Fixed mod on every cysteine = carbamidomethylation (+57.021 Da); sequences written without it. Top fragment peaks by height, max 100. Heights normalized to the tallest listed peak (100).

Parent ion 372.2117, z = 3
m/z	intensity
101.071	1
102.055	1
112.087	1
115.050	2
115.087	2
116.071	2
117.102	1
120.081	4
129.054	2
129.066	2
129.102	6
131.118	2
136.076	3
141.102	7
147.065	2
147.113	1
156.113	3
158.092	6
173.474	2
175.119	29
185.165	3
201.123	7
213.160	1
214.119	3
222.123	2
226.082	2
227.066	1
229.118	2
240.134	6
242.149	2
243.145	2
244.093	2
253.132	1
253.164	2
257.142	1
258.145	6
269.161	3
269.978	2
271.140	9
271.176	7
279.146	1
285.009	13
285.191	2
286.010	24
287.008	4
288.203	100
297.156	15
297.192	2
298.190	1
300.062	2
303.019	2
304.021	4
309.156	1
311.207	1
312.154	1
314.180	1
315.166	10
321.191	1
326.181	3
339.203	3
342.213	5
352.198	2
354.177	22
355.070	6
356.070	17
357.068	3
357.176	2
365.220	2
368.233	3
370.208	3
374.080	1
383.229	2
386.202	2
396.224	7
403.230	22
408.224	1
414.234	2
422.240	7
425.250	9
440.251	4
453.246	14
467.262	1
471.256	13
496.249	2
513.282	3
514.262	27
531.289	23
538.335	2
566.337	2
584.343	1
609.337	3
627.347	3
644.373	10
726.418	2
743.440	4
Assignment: EK[GG]VLQDIR (0.99)
Molecular formula: C47H83N15O16 | Theoretical neutral mass: 1113.6142 Da | Precursor neutral mass: 1113.613 Da | Residues whose order the peaks leave open: E1-K2
Fragment ions: y(1) +R (175.119) | y(2) +I (288.203) | y(3) +D (403.230) | y(4) +Q (531.289) | y(5) +L (644.373) | y(6) +V (743.440) | b(3) +EK[GG]V (471.256) | b(4) +L (584.343) | y(1)-NH3 (158.092) | y(2)-NH3 (271.176) | y(3)-NH3 (386.202) | y(4)-H2O (513.282) | y(4)-NH3 (514.262) | y(4)-H2O++ (257.142) | y(5)-NH3 (627.347) | y(5)-NH3++ (314.180) | y(6)-NH3 (726.418) | b(2)-H2O (354.177) | b(3)-H2O (453.246) | a(1) (102.055) | internal VL-CO (185.165) | internal DI-CO (201.123) | internal VL (213.160) | internal DI (229.118) | internal LQ (242.149) | internal QD (244.093) | internal K[GG]V (342.213) | internal LQD (357.176) | Imm-Q (101.071) | Imm-R-NH3 (112.087)

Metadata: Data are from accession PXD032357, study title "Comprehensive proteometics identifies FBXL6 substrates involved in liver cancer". organism=Mus musculus. The study asks how FBXL6 overexpression in hepatocytes drives hepatocellular carcinoma by profiling ubiquitinated proteins. Liver tissues were compared: normal liver, tumour-adjacent tissue and HCC tumours from Fbxl6 LSL;Alb-Cre and Alb-Cre mice, with two replicates per tissue group. Experimental condition: material: liver tissue; health: hepatocellular carcinoma. The digestion used trypsin. The instrument was Orbitrap Fusion, and the fragmentation method was HCD.